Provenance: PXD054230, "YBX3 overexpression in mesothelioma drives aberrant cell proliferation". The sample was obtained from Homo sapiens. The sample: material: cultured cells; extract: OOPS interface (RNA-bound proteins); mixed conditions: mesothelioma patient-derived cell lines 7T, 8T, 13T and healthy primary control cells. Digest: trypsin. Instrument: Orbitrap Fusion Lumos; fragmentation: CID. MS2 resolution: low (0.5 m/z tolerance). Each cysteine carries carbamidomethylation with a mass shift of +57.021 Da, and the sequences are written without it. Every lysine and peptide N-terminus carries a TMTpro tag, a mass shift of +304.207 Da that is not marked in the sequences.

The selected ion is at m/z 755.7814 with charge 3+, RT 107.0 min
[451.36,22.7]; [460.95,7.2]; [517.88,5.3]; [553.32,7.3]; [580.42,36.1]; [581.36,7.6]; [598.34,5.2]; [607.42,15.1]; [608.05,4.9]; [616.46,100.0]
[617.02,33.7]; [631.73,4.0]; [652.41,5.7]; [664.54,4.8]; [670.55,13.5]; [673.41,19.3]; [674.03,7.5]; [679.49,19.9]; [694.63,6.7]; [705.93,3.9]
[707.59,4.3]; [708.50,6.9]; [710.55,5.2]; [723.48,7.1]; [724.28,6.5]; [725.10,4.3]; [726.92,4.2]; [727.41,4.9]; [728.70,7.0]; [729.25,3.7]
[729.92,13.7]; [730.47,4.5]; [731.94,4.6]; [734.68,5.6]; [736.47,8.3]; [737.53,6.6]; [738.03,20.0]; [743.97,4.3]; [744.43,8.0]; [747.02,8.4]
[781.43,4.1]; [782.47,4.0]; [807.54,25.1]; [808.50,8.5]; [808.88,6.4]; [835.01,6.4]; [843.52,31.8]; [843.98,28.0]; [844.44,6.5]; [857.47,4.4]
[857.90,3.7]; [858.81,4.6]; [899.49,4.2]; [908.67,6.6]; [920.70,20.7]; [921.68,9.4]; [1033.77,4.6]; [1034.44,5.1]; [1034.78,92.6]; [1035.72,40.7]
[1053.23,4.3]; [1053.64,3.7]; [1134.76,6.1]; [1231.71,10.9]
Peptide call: LLYILNPPETQVEK
How sure: near certain
Runners-up: none found
Modified residues: only the fixed ones; Formula: C93[13C]14H175N19[15N]4O29; Monoisotopic mass: 2264.3277 Da; Precursor mass error: -2.4 ppm; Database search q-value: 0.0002; Protein's organism: Homo sapiens; Measured neutral mass: 2264.322 Da; Residues the ladder does not order: L1-Y3, P8-E9, T10-Q11
Fragment annotation:
y1	451.36
y2	580.42
y3	679.49
y5	908.67
y7	1134.76
y8	1231.71
y8++	616.46
y9++	673.41
b3	694.63
b5	920.70
b6	1034.78
b12++	843.52
y8-H2O++	607.42
b9-H2O++	670.55
y10++ or b10++	729.92
y4 or b4	807.54
y2 isotope	581.36
b5 isotope	921.68
b6 isotope	1035.72